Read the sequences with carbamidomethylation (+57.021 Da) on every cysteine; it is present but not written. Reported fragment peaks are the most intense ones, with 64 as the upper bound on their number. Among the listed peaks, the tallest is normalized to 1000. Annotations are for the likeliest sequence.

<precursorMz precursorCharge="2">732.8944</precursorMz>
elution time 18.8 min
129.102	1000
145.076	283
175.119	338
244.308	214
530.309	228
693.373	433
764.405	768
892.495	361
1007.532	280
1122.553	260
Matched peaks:
764.405  y_7
693.373  y_6
892.495  y_8
175.119  y_1
1007.532  y_9
1122.553  y_10
530.309  y_5
Peptide call: LTKDDKAYGVAQR (99%)
Modifications: none; Calculated monoisotopic mass: 1463.7732 Da; Mass error: +0.7 ppm; Backbone bonds with an ion: 7 of 12; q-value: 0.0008; Source protein: Small ribosomal subunit protein RACK1z (RACK1A, O24456); Location: 45-57; Precursor neutral mass: 1463.774 Da; Order not shown by the fragments: L1-K3, G9-Q12

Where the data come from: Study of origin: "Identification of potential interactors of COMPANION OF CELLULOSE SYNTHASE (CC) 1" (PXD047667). Organism(s): Arabidopsis thaliana. The peptides come from proteins digested with trypsin. Data were collected with HCD fragmentation on Q Exactive HF.